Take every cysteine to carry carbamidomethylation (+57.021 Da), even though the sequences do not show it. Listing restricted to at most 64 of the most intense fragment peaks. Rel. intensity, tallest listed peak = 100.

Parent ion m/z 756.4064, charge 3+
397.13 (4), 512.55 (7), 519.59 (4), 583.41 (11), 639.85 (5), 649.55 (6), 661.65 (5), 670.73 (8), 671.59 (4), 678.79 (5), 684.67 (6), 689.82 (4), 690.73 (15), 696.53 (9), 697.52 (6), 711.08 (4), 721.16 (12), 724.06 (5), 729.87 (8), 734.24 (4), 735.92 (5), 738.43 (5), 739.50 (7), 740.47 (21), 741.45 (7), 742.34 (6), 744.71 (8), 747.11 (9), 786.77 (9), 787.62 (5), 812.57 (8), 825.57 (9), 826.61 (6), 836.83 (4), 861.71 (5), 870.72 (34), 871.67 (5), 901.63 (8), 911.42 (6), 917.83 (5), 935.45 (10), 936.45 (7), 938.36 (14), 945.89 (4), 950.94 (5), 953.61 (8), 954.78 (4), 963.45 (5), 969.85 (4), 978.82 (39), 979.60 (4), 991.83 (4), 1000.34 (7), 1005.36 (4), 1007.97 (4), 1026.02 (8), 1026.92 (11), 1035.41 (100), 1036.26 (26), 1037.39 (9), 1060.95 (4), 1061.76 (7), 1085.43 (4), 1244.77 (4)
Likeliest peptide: VVLSEPRVYAEAQEIADHLK
Confidence in the match: confident, 99%
Mods: none | Matched intensity: 42% | Cleavages seen: 7 of 19 | Protein: Cell division protein SepF (sepF, O31728) | Protein's organism: Bacillus subtilis | Residues the ladder does not order: S4-E5, P6-A12, A16-K20
Peak annotations:
- y5, 583.41
- y18³⁺, 690.73
- y6, 696.53
- b14²⁺, 786.77
- y7, 825.57
- y7 13C, 826.61
- y15²⁺, 870.72
- y16²⁺ or y8-H2O, 935.45
- y8, 953.61
- y8 13C, 954.78
- y17²⁺, 978.82
- y18²⁺, 1035.41

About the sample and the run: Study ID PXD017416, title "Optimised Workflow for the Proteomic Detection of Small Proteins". The sample analysed here came from Bacillus subtilis subsp. subtilis str. 168. The proteins were cleaved with trypsin. Which fragmentation method? CID. MS2 resolution: low (0.5 m/z tolerance).